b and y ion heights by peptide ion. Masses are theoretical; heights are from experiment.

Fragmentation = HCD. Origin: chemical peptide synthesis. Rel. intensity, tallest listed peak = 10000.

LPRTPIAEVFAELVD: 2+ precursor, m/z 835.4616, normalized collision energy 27
peak_mz = 1437.8101 | RelativeIntensity = 900 | id = b13,
peak_mz = 1324.7260 | RelativeIntensity = 2800 | id = b12,
peak_mz = 1195.6833 | RelativeIntensity = 1000 | id = b11,
peak_mz = 1124.6462 | RelativeIntensity = 1500 | id = b10,
peak_mz = 977.5778 | RelativeIntensity = 3301 | id = b9,
peak_mz = 878.5094 | RelativeIntensity = 1899 | id = b8,
peak_mz = 768.9429 | RelativeIntensity = 400 | id = b14++,
peak_mz = 749.4669 | RelativeIntensity = 700 | id = b7,
peak_mz = 719.4086 | RelativeIntensity = 1700 | id = b13++,
peak_mz = 693.3454 | RelativeIntensity = 100 | id = y6,
peak_mz = 678.4297 | RelativeIntensity = 800 | id = b6,
peak_mz = 662.8666 | RelativeIntensity = 10000 | id = b12++,
peak_mz = 598.3453 | RelativeIntensity = 5000 | id = b11++,
peak_mz = 565.3456 | RelativeIntensity = 500 | id = b5,
peak_mz = 562.8268 | RelativeIntensity = 4099 | id = b10++,
peak_mz = 546.2770 | RelativeIntensity = 200 | id = y5,
peak_mz = 489.2926 | RelativeIntensity = 3301 | id = b9++,
peak_mz = 475.2399 | RelativeIntensity = 200 | id = y4,
peak_mz = 468.2929 | RelativeIntensity = 300 | id = b4,
peak_mz = 439.7584 | RelativeIntensity = 1100 | id = b8++,
peak_mz = 367.2452 | RelativeIntensity = 200 | id = b3,
peak_mz = 346.1973 | RelativeIntensity = 600 | id = y3,
peak_mz = 233.1132 | RelativeIntensity = 1700 | id = y2,
peak_mz = 211.1441 | RelativeIntensity = 200 | id = b2,
peak_mz = 134.0448 | RelativeIntensity = 100 | id = y1

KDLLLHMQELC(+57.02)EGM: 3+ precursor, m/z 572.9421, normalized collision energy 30
peak_mz = 1221.6660 | RelativeIntensity = 1600 | id = b10,
peak_mz = 1108.5819 | RelativeIntensity = 1100 | id = b9,
peak_mz = 979.5394 | RelativeIntensity = 700 | id = b8,
peak_mz = 851.4808 | RelativeIntensity = 800 | id = b7,
peak_mz = 784.3840 | RelativeIntensity = 3000 | id = b13++,
peak_mz = 755.8733 | RelativeIntensity = 2300 | id = b12++,
peak_mz = 691.3520 | RelativeIntensity = 5801 | id = b11++,
peak_mz = 611.3367 | RelativeIntensity = 8198 | id = b10++,
peak_mz = 583.3813 | RelativeIntensity = 700 | id = b5,
peak_mz = 554.7946 | RelativeIntensity = 6802 | id = b9++,
peak_mz = 496.1530 | RelativeIntensity = 300 | id = y4,
peak_mz = 490.2733 | RelativeIntensity = 700 | id = b8++,
peak_mz = 470.2973 | RelativeIntensity = 600 | id = b4,
peak_mz = 357.2133 | RelativeIntensity = 600 | id = b3,
peak_mz = 336.1224 | RelativeIntensity = 400 | id = y3,
peak_mz = 244.1292 | RelativeIntensity = 400 | id = b2,
peak_mz = 207.0798 | RelativeIntensity = 7598 | id = y2,
peak_mz = 150.0583 | RelativeIntensity = 10000 | id = y1

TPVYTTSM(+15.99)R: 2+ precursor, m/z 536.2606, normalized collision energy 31
peak_mz = 970.4662 | RelativeIntensity = 400 | id = y8,
peak_mz = 873.4135 | RelativeIntensity = 3501 | id = y7,
peak_mz = 774.3451 | RelativeIntensity = 10000 | id = y6,
peak_mz = 611.2817 | RelativeIntensity = 5801 | id = y5,
peak_mz = 562.2871 | RelativeIntensity = 200 | id = b5,
peak_mz = 510.2341 | RelativeIntensity = 1899 | id = y4,
peak_mz = 485.7368 | RelativeIntensity = 4299 | id = y8++,
peak_mz = 461.2395 | RelativeIntensity = 1100 | id = b4,
peak_mz = 437.2104 | RelativeIntensity = 200 | id = y7++,
peak_mz = 409.1864 | RelativeIntensity = 600 | id = y3,
peak_mz = 387.6762 | RelativeIntensity = 100 | id = y6++,
peak_mz = 322.1544 | RelativeIntensity = 100 | id = y2,
peak_mz = 298.1761 | RelativeIntensity = 3601 | id = b3,
peak_mz = 199.1077 | RelativeIntensity = 3799 | id = b2,
peak_mz = 175.1190 | RelativeIntensity = 400 | id = y1

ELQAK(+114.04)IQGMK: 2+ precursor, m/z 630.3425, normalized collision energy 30
peak_mz = 1113.5721 | RelativeIntensity = 200 | id = b9,
peak_mz = 1017.5510 | RelativeIntensity = 3799 | id = y8,
peak_mz = 982.5316 | RelativeIntensity = 200 | id = b8,
peak_mz = 925.5101 | RelativeIntensity = 200 | id = b7,
peak_mz = 889.4924 | RelativeIntensity = 10000 | id = y7,
peak_mz = 818.4553 | RelativeIntensity = 5098 | id = y6,
peak_mz = 797.4516 | RelativeIntensity = 400 | id = b6,
peak_mz = 684.3675 | RelativeIntensity = 500 | id = b5,
peak_mz = 576.3174 | RelativeIntensity = 6099 | id = y5,
peak_mz = 565.8212 | RelativeIntensity = 1100 | id = y9++,
peak_mz = 509.2791 | RelativeIntensity = 1500 | id = y8++,
peak_mz = 463.2333 | RelativeIntensity = 3899 | id = y4,
peak_mz = 442.2296 | RelativeIntensity = 900 | id = b4,
peak_mz = 409.7313 | RelativeIntensity = 300 | id = y6++,
peak_mz = 371.1925 | RelativeIntensity = 1500 | id = b3,
peak_mz = 335.1747 | RelativeIntensity = 4900 | id = y3,
peak_mz = 278.1533 | RelativeIntensity = 800 | id = y2,
peak_mz = 243.1339 | RelativeIntensity = 1200 | id = b2,
peak_mz = 147.1128 | RelativeIntensity = 2100 | id = y1

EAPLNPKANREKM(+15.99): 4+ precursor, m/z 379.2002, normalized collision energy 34
peak_mz = 989.5197 | RelativeIntensity = 879 | id = y8,
peak_mz = 892.4669 | RelativeIntensity = 989 | id = y7,
peak_mz = 764.3719 | RelativeIntensity = 3625 | id = y6,
peak_mz = 693.3348 | RelativeIntensity = 989 | id = y5,
peak_mz = 608.8270 | RelativeIntensity = 989 | id = y10++,
peak_mz = 552.2849 | RelativeIntensity = 2747 | id = y9++,
peak_mz = 495.2635 | RelativeIntensity = 10000 | id = y8++,
peak_mz = 462.2504 | RelativeIntensity = 220 | id = y12+++,
peak_mz = 446.7371 | RelativeIntensity = 2417 | id = y7++,
peak_mz = 438.5713 | RelativeIntensity = 1538 | id = y11+++,
peak_mz = 411.2294 | RelativeIntensity = 330 | id = b8++,
peak_mz = 406.2204 | RelativeIntensity = 1099 | id = y10+++,
peak_mz = 382.6896 | RelativeIntensity = 1978 | id = y6++,
peak_mz = 368.5257 | RelativeIntensity = 220 | id = y9+++,
peak_mz = 330.5114 | RelativeIntensity = 989 | id = y8+++,
peak_mz = 294.1482 | RelativeIntensity = 439 | id = y2,
peak_mz = 201.0870 | RelativeIntensity = 439 | id = b2,
peak_mz = 166.0532 | RelativeIntensity = 2197 | id = y1

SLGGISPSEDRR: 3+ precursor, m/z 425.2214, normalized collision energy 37
peak_mz = 846.4064 | RelativeIntensity = 500 | id = y7,
peak_mz = 828.4098 | RelativeIntensity = 700 | id = b9,
peak_mz = 759.3744 | RelativeIntensity = 900 | id = y6,
peak_mz = 662.3217 | RelativeIntensity = 500 | id = y5,
peak_mz = 593.8124 | RelativeIntensity = 200 | id = y11++,
peak_mz = 537.2703 | RelativeIntensity = 10000 | id = y10++,
peak_mz = 508.7596 | RelativeIntensity = 1500 | id = y9++,
peak_mz = 480.2489 | RelativeIntensity = 800 | id = y8++,
peak_mz = 446.2470 | RelativeIntensity = 500 | id = y3,
peak_mz = 428.2504 | RelativeIntensity = 3799 | id = b5,
peak_mz = 423.7068 | RelativeIntensity = 4900 | id = y7++,
peak_mz = 380.1908 | RelativeIntensity = 5698 | id = y6++,
peak_mz = 331.6645 | RelativeIntensity = 300 | id = y5++,
peak_mz = 331.2201 | RelativeIntensity = 5000 | id = y2,
peak_mz = 315.1663 | RelativeIntensity = 1700 | id = b4,
peak_mz = 258.1448 | RelativeIntensity = 1100 | id = b3,
peak_mz = 223.6271 | RelativeIntensity = 700 | id = y3++,
peak_mz = 201.1234 | RelativeIntensity = 4099 | id = b2,
peak_mz = 175.1190 | RelativeIntensity = 6401 | id = y1,
peak_mz = 166.1137 | RelativeIntensity = 1500 | id = y2++

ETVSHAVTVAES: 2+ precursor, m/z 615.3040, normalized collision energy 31
peak_mz = 1124.5582 | RelativeIntensity = 1147 | id = b11,
peak_mz = 995.5156 | RelativeIntensity = 10000 | id = b10,
peak_mz = 924.4785 | RelativeIntensity = 6392 | id = b9,
peak_mz = 825.4101 | RelativeIntensity = 9507 | id = b8,
peak_mz = 724.3624 | RelativeIntensity = 7871 | id = b7,
peak_mz = 625.2940 | RelativeIntensity = 6064 | id = b6,
peak_mz = 554.2569 | RelativeIntensity = 1968 | id = b5,
peak_mz = 506.2457 | RelativeIntensity = 656 | id = y5,
peak_mz = 498.2614 | RelativeIntensity = 820 | id = b10++,
peak_mz = 462.7429 | RelativeIntensity = 1476 | id = b9++,
peak_mz = 413.2087 | RelativeIntensity = 3442 | id = b8++,
peak_mz = 405.1980 | RelativeIntensity = 492 | id = y4,
peak_mz = 362.6848 | RelativeIntensity = 328 | id = b7++,
peak_mz = 306.1296 | RelativeIntensity = 2952 | id = y3,
peak_mz = 235.0925 | RelativeIntensity = 3770 | id = y2,
peak_mz = 231.0975 | RelativeIntensity = 820 | id = b2,
peak_mz = 106.0499 | RelativeIntensity = 3115 | id = y1

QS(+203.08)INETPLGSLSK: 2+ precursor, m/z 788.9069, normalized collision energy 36
peak_mz = 1158.6365 | RelativeIntensity = 1000 | id = y11,
peak_mz = 1045.5524 | RelativeIntensity = 3101 | id = y10,
peak_mz = 931.5095 | RelativeIntensity = 2100 | id = y9,
peak_mz = 802.4669 | RelativeIntensity = 3201 | id = y8,
peak_mz = 701.4192 | RelativeIntensity = 10000 | id = y7,
peak_mz = 491.2824 | RelativeIntensity = 2400 | id = y5,
peak_mz = 434.2609 | RelativeIntensity = 1000 | id = y4,
peak_mz = 347.2289 | RelativeIntensity = 700 | id = y3,
peak_mz = 234.1448 | RelativeIntensity = 1200 | id = y2,
peak_mz = 147.1128 | RelativeIntensity = 600 | id = y1